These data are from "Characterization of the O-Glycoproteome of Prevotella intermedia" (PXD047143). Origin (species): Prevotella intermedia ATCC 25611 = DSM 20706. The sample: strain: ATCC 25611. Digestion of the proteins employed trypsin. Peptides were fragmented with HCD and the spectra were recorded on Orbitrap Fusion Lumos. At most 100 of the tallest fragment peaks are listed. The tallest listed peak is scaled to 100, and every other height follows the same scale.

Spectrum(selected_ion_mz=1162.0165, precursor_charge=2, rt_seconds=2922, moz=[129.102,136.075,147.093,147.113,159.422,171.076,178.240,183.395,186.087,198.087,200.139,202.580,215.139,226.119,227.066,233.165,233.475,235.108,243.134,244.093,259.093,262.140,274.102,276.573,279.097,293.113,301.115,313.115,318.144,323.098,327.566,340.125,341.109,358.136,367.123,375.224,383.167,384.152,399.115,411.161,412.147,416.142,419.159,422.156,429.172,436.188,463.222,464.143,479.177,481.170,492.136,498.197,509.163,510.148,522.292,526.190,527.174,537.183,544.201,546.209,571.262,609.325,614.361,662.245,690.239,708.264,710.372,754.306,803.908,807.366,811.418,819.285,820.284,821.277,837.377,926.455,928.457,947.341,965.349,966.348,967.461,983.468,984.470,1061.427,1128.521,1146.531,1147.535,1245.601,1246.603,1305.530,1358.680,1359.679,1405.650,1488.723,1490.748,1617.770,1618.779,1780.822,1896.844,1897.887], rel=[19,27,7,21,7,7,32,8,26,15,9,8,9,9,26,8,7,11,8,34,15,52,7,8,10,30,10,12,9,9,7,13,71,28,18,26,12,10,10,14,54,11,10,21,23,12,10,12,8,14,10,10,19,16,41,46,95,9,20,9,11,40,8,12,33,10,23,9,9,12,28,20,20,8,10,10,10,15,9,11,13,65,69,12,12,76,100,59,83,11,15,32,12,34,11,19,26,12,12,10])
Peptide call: QDNADYEEIVYGDTTSFIDK
Posterior probability: 99%
Formula: C101H147N23O40; Precursor mass error: +0.4 ppm; Bond coverage: 16 of 19; Protein match: RNA polymerase sigma-54 factor (rpoN, A0A2G8IA13); Protein positions: 109-128; Protein's organism: Prevotella intermedia; Order taken from the database: Q1-D2, Y6-E8
Assignments:
  129.10 y1-H2O
  136.08 immonium Y
  147.11 y1
  186.09 NA internal
  215.14 EI-CO internal
  227.07 b2-NH3
  235.11 SF internal
  243.13 EI internal
  244.09 b2
  259.09 EE internal
  262.14 y2
  274.10 GDT internal
  279.10 DY internal
  293.11 YE internal
  301.12 DNA internal
  340.13 b3-H2O
  341.11 b3-NH3
  358.14 b3
  375.22 y3
  411.16 b4-H2O
  412.15 b4-NH3
  416.14 DNAD internal
  422.16 YEE internal
  429.17 b4
  463.22 SFID internal
  479.18 ADYE internal
  522.29 y4
  526.19 b5-H2O
  527.17 b5-NH3
  537.18 DYEE internal
  544.20 b5
  609.33 y5
  690.24 b6-NH3
  710.37 y6
  811.42 y7
  819.29 b7-NH3
  820.28 b7-NH3 isotope
  926.46 y8
  947.34 b8-H2O
  965.35 b8
  966.35 b8 isotope
  983.47 y9
  984.47 y9 isotope
  1128.52 y10-H2O
  1146.53 y10
  1147.54 y10 isotope
  1245.60 y11
  1246.60 y11 isotope
  1358.68 y12